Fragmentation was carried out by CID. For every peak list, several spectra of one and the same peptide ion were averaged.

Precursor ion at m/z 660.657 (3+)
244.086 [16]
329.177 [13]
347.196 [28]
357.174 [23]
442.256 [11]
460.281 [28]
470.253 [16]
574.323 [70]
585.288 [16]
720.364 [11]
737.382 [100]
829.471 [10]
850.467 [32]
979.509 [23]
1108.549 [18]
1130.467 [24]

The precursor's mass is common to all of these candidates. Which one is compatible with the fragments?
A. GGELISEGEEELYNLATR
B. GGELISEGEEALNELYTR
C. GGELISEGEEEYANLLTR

A
Per candidate, the matched b and y ions number 11 for A, 5 for B and 7 for C.

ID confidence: almost certain
Fragment annotation:
244.086	b3
329.177	a4
347.196	y3
357.174	b4
442.256	a5
460.281	y4
470.253	b5
574.323	y5
720.364	y6-NH3
737.382	y6
850.467	y7
979.509	y8
1108.549	y9
1130.467	b11